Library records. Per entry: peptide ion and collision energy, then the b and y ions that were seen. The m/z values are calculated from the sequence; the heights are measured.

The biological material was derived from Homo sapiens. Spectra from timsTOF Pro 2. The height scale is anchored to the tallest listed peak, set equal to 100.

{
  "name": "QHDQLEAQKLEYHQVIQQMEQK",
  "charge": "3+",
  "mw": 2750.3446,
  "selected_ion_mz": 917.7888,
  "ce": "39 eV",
  "peakList": [[275.171, 100, "y2"], [381.152, 27, "b3"], [535.254, 24, "y4"], [622.294, 96, "b5"], [660.831, 40, "b11(2+)"], [663.313, 91, "y5"], [716.356, 18, "y11(2+)"], [751.337, 58, "b6"], [901.467, 24, "y14(2+)"], [904.456, 18, "y7"], [965.496, 87, "y15(2+)"], [1003.524, 53, "y8"], [1122.078, 60, "y18(2+)"], [1131.583, 18, "y9"], [1268.642, 55, "y10"], [1431.705, 47, "y11"], [1483.718, 27, "b12"]]
}

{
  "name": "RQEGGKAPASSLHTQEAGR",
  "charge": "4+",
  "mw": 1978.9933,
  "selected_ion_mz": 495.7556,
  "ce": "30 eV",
  "peakList": [[285.167, 19, "b2"], [303.178, 20, "y3"], [364.196, 60, "b7(2+)"], [399.696, 43, "y7(2+)"], [412.722, 3, "b8(2+)"], [414.210, 32, "b3"], [432.220, 46, "y4"], [456.238, 19, "y8(2+)"], [471.231, 36, "b4"], [491.757, 17, "b10(2+)"], [499.754, 29, "y9(2+)"], [528.253, 100, "b5"], [543.270, 15, "y10(2+)"], [560.279, 24, "y5"], [578.789, 60, "y11(2+)"], [627.315, 22, "y12(2+)"], [656.347, 57, "b6"], [661.326, 65, "y6"], [727.385, 19, "b7"], [798.385, 36, "y7"], [848.424, 8, "y17(2+)"], [911.469, 3, "y8"], [998.501, 27, "y9"], [1069.538, 11, "b11"], [1085.533, 12, "y10"], [1156.571, 16, "y11"], [1253.623, 9, "y12"]]
}

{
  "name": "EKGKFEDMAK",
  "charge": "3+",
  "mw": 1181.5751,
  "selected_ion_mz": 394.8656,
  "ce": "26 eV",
  "peakList": [[349.190, 36, "y3"], [463.226, 71, "y8(2+)"], [464.217, 100, "y4"], [593.260, 35, "y5"], [740.328, 35, "y6"], [834.399, 71, "b7"], [925.445, 100, "y8"]]
}

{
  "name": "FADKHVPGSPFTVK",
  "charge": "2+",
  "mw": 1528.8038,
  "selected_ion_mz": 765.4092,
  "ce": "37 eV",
  "peakList": [[334.140, 100, "b3"], [347.229, 22, "y3"], [698.362, 78, "b6"], [832.456, 82, "y8"], [931.525, 98, "y9"], [1068.584, 65, "y10"]]
}

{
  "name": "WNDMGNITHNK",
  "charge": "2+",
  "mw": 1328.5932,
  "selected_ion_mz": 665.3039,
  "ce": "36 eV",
  "peakList": [[261.156, 27, "y2"], [398.215, 100, "y3"], [416.156, 33, "b3"], [499.262, 45, "y4"], [547.197, 29, "b4"], [604.218, 24, "b5"], [612.346, 56, "y5"], [718.261, 8, "b6"], [726.389, 9, "y6"], [783.411, 47, "y7"], [914.451, 33, "y8"], [1029.478, 27, "y9"], [1143.521, 18, "y10"]]
}

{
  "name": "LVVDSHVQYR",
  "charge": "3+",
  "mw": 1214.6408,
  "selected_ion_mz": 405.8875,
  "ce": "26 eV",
  "peakList": [[351.688, 61, "y5(2+)"], [452.717, 14, "y7(2+)"], [466.241, 100, "y3"], [502.251, 57, "y8(2+)"], [521.272, 44, "b9(2+)"], [565.309, 32, "y4"], [702.368, 11, "y5"], [904.427, 25, "y7"]]
}

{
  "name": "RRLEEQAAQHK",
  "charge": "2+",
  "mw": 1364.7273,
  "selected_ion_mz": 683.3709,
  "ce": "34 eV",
  "peakList": [[412.230, 8, "y3"], [483.267, 16, "y4"], [554.305, 4, "y5"], [555.336, 4, "b4"], [682.363, 8, "y6"], [684.379, 100, "b5"], [811.406, 21, "y7"], [883.474, 18, "b7"], [954.512, 8, "b8"], [1082.570, 9, "b9"]]
}

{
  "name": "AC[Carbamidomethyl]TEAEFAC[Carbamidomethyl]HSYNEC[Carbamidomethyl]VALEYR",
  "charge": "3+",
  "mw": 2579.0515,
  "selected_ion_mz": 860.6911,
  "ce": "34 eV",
  "peakList": [[232.075, 28, "b2"], [333.123, 66, "b3"], [338.182, 57, "y2"], [455.726, 11, "y7(2+)"], [462.165, 51, "b4"], [467.225, 11, "y3"], [533.202, 40, "b5"], [580.309, 41, "y4"], [589.224, 25, "b10(2+)"], [651.346, 69, "y5"], [658.801, 11, "y10(2+)"], [662.245, 70, "b6"], [750.414, 48, "y6"], [835.814, 72, "b14(2+)"], [886.380, 100, "y14(2+)"], [910.445, 25, "y7"], [915.829, 25, "b15(2+)"], [959.914, 67, "y15(2+)"], [965.364, 45, "b16(2+)"], [1024.435, 64, "y16(2+)"], [1059.954, 97, "y17(2+)"], [1124.475, 48, "y18(2+)"], [1153.531, 30, "y9"], [1174.999, 82, "y19(2+)"], [1264.472, 11, "b11"], [1403.626, 38, "y11"], [1427.536, 15, "b12"]]
}

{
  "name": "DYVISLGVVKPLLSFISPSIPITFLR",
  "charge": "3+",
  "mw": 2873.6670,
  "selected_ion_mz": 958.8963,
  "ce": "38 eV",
  "peakList": [[378.166, 100, "b3"], [491.250, 29, "b4"], [522.316, 42, "y9(2+)"], [578.282, 38, "b5"], [859.540, 40, "y7"], [1192.719, 67, "y22(2+)"]]
}

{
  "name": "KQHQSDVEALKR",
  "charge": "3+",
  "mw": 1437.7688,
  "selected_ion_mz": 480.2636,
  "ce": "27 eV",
  "peakList": [[303.214, 36, "y2"], [308.692, 9, "y5(2+)"], [362.672, 100, "b6(2+)"], [394.220, 19, "b3"], [412.206, 81, "b7(2+)"], [416.298, 54, "y3"], [459.256, 19, "y8(2+)"], [476.728, 53, "b8(2+)"], [487.335, 82, "y4"], [512.246, 24, "b9(2+)"], [522.278, 20, "b4"], [523.285, 91, "y9(2+)"], [591.815, 76, "y10(2+)"], [616.378, 49, "y5"], [715.446, 36, "y6"], [724.337, 40, "b6"], [823.406, 47, "b7"], [830.473, 29, "y7"], [917.505, 55, "y8"], [1045.564, 20, "y9"]]
}

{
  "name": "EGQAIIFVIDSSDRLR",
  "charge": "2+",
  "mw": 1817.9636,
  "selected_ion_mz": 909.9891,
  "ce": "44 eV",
  "peakList": [[444.304, 57, "y3"], [499.251, 70, "b5"], [733.395, 39, "y6"], [759.404, 14, "b7"], [848.422, 17, "y7"], [1207.643, 100, "y10"]]
}

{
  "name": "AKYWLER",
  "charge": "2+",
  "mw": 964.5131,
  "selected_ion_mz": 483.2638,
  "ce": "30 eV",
  "peakList": [[304.162, 25, "y2"], [363.203, 50, "b3"], [603.325, 8, "y4"], [766.388, 100, "y5"], [894.483, 18, "y6"]]
}

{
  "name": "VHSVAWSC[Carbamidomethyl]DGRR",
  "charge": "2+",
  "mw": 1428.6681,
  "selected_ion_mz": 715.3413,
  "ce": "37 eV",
  "peakList": [[237.135, 69, "b2"], [324.167, 89, "b3"], [388.242, 98, "y3"], [423.235, 33, "b4"], [494.272, 19, "b5"], [503.268, 64, "y4"], [663.299, 33, "y5"], [680.352, 31, "b6"], [750.331, 47, "y6"], [936.410, 38, "y7"], [1042.441, 100, "b9"], [1193.548, 47, "y10"], [1255.564, 16, "b11"]]
}